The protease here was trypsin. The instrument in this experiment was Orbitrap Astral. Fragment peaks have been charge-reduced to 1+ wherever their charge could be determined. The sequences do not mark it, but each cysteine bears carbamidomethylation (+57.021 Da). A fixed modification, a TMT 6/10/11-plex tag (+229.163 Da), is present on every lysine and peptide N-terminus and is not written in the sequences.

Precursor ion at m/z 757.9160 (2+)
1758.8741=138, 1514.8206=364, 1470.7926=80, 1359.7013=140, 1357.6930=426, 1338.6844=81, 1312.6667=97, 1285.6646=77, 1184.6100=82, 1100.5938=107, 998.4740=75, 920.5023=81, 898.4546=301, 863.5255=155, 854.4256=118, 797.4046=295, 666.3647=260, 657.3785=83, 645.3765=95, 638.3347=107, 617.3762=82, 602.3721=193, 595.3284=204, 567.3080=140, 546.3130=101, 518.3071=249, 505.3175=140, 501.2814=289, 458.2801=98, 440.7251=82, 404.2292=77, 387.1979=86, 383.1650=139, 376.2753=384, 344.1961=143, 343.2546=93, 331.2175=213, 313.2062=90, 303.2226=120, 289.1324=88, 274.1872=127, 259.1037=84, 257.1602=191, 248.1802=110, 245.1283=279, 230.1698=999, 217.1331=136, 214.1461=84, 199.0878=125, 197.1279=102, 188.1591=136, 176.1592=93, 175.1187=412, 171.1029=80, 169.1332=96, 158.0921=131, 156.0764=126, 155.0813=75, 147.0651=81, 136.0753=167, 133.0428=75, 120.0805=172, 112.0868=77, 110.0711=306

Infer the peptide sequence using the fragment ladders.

The neutral mass calculated from the precursor m/z 757.9160 and charge 2+ is 1513.817 Da.

Stepping through the y ions from the C-terminus, beginning from water plus a proton (19.018):
y1 175.1187: +156.1009 = R
y2 274.1872: +99.0685 = V
y4 518.3071: +244.1199 = maybe F + P, or L/I + M; order not shown
y5 617.3762: +99.0691 = V
y? 920.5023: +303.1261 = maybe M(+15.99) + R; order not shown
y? 1184.6100: +264.1077 = maybe T + Y; order not shown
Interval from the last y ion to the full peptide (MH+): 330.21 = T with the terminal +229.16

b series, reading in from the N-terminus, initial value a proton (1.007):
b1 331.2175: +330.2102 = T with the terminal +229.16
b3 595.3284: +264.1109 = maybe T + Y; order not shown
b4 666.3647: +71.0363 = A
b5 797.4046: +131.0399 = M
b6 898.4546: +101.0500 = T

Partial sequence: T[264.1109 Da]AMTV[244.1199 Da]VR.

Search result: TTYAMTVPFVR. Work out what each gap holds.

The gap of 264.1109 is TY, calculated 264.111.
The gap of 244.1199 is PF, calculated 244.121.
Whole peptide: calculated 1513.817 Da, measured 1513.817.

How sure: very high
Fragment annotation:
230.17,tag ion
175.12,y1
1514.82,precursor
898.45,b6
797.40,b5
501.28,y4-NH3
666.36,b4
518.31,y4
331.22,b1
595.33,b3
257.16,y2-NH3
120.08,immonium F
136.08,immonium Y
344.20,int. VPF
158.09,y1-NH3
274.19,y2
303.22,a1
617.38,y5
1184.61,y10
920.50,y8
404.23,y3-NH3
112.09,immonium R-NH3